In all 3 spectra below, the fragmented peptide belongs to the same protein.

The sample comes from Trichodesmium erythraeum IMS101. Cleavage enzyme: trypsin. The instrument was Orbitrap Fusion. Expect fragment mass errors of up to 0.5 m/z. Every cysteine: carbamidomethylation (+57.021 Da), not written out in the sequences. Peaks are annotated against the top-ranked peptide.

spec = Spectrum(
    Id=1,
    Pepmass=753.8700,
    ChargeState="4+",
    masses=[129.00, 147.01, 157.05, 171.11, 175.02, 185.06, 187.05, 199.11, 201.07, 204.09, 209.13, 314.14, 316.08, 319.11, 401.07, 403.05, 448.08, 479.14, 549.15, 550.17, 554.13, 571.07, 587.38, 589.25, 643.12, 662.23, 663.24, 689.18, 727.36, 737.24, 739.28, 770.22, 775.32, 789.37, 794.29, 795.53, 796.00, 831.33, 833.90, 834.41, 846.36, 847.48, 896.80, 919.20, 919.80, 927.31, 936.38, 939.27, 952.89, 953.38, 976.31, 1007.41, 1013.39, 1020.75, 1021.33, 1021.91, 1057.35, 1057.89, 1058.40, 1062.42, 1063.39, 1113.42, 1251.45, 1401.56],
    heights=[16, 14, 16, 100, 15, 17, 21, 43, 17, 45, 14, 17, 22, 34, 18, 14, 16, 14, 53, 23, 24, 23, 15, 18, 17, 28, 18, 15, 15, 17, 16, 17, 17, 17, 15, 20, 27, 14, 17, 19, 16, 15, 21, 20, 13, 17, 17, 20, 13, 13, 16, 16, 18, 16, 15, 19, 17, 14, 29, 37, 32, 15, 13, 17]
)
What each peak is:
129.00,y1-H2O
147.01,y1
171.11,a2
187.05,y2-NH3
199.11,b2
204.09,y2
314.14,b3
319.11,y3
401.07,b4
448.08,y4
549.15,y5
550.17,y5 iso1
662.23,y6
775.32,y7
795.53,y23^3
833.90,y24^3
846.36,y8
896.80,y17^2
952.89,y18^2
1021.91,y19^2
1062.42,y10
1113.42,y21^2
Peptide: VVDSLDSAIAHINNYGSGHTDAIITEDGK
Match confidence: near certain

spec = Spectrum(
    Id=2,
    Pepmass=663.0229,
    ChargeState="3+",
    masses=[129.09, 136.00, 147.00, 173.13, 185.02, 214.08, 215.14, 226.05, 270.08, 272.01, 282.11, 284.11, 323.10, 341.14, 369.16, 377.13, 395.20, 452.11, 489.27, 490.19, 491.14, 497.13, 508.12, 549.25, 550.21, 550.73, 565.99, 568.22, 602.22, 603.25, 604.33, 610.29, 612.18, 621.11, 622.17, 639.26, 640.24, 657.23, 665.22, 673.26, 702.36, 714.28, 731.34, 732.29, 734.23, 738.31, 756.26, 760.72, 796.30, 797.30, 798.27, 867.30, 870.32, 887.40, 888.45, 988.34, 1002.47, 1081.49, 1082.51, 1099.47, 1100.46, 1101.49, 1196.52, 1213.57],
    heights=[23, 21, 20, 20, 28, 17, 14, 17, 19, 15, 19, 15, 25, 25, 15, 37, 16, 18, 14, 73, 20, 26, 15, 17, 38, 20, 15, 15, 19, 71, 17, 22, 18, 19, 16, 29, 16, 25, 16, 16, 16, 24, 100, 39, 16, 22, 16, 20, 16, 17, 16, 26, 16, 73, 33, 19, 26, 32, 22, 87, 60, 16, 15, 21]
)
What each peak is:
282.11,b3-NH3
377.13,y3
490.19,y4
491.14,y4 iso1
550.21,y10^2
603.25,y5
604.33,y5 iso1
714.28,y6-NH3
731.34,y6
732.29,y6 iso1
756.26,b8-H2O
870.32,b9-H2O or y8-NH3
887.40,y8
888.45,y8 iso1
1002.47,y9
1099.47,y10
1196.52,y11-NH3
1213.57,y11
Peptide: QGLSTTSVNPDGVQLLTTR
Match confidence: near certain

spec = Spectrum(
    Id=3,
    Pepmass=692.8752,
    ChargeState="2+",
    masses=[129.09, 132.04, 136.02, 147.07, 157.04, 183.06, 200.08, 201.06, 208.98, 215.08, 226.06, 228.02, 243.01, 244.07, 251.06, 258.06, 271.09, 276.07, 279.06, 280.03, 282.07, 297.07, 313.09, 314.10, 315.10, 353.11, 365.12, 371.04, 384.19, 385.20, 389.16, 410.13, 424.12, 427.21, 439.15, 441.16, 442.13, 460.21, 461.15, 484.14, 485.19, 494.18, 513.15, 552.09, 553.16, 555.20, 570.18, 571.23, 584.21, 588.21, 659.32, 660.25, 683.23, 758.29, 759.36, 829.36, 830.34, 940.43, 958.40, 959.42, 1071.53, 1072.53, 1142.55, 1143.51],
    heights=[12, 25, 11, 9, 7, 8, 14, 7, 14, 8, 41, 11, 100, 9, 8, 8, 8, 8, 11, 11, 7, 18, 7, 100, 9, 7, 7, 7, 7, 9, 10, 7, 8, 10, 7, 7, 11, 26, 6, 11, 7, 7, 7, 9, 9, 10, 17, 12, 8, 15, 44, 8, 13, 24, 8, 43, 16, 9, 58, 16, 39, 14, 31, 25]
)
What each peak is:
129.09,y1-H2O
147.07,y1
215.08,a2
226.06,b2-NH3
243.01,b2
258.06,y2-H2O
276.07,y2
297.07,b3-NH3
314.10,b3
389.16,y3
410.13,b4-NH3
427.21,b4
442.13,y4-H2O
460.21,y4
461.15,y4 iso1
570.18,y5-H2O
588.21,y5
659.32,y6
660.25,y6 iso1
758.29,y7
759.36,y7 iso1
829.36,y8
830.34,y8 iso1
940.43,y9-H2O
958.40,y9
959.42,y9 iso1
1071.53,y10
1072.53,y10 iso1
1142.55,y11
1143.51,y11 iso1
Peptide: NQAIEAVAQALEK
Match confidence: near certain

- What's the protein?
  Gamma-glutamyl phosphate reductase (proA, Q112S1).

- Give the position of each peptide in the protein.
  NQAIEAVAQALEK (30-42), QGLSTTSVNPDGVQLLTTR (166-184), VVDSLDSAIAHINNYGSGHTDAIITEDGK (321-349).

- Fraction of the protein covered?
  The peptides include 61 of the 431 residues of the protein (14%).